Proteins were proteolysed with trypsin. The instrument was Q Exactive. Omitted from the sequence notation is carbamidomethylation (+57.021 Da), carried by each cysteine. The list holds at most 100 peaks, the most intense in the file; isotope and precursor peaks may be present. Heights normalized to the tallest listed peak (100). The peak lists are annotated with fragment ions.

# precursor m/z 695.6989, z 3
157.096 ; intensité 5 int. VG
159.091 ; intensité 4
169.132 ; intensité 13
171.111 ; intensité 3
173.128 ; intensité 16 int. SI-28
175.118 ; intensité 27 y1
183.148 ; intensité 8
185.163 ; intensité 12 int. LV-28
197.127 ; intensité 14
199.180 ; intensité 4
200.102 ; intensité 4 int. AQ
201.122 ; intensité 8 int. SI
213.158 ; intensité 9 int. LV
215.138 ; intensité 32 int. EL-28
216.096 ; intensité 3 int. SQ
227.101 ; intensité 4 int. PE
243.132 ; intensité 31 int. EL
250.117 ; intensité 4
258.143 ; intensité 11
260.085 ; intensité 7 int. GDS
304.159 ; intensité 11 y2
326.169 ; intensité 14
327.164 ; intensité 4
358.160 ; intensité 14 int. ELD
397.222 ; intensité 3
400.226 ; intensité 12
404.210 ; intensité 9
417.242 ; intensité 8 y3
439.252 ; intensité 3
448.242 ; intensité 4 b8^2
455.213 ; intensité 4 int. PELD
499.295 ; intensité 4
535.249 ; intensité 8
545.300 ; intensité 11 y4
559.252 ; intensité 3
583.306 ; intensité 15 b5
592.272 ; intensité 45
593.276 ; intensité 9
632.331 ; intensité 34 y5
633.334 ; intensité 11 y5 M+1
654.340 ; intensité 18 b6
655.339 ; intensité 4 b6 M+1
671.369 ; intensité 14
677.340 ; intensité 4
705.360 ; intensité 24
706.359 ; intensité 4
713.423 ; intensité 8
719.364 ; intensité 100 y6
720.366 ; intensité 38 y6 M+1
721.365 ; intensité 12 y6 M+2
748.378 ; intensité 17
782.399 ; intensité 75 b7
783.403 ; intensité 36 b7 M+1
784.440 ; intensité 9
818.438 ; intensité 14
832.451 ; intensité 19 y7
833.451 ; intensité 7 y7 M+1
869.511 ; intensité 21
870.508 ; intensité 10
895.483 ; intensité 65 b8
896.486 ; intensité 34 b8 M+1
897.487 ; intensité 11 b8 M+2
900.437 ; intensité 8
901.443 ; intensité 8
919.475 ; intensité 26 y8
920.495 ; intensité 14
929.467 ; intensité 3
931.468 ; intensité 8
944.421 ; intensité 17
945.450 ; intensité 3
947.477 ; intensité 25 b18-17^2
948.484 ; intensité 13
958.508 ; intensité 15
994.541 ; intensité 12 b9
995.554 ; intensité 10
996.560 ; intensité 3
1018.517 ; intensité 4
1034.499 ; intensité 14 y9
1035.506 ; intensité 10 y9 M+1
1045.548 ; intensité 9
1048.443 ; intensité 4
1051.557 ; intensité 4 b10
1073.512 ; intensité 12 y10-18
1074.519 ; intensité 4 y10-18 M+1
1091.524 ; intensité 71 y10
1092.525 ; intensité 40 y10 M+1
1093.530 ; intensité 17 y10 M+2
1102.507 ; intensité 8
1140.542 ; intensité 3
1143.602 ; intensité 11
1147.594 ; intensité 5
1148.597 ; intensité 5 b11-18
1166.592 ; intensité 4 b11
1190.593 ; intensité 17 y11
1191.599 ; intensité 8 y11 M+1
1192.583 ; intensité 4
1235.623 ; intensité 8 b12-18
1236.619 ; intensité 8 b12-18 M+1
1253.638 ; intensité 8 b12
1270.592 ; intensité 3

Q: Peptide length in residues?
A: It contains 19 residues.

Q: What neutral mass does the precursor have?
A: (m/z − 1.00728) × 3 = 2084.075 Da.

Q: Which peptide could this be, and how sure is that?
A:
  KPELDAQLVGDSISSQLER, probability 99%

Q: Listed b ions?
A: b5, b6, b7, b8, b9, b10, b11 and b12.

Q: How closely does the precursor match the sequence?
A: Calculated m/z 695.6989 implies an error of 0.0 ppm.

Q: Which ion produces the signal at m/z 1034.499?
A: The peak at m/z 1034.499 belongs to y9, i.e. the last 9 residues (DSISSQLER), charge 1+.

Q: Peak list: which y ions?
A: y1, y2, y3, y4, y5, y6, y7, y8, y9, y10 and y11.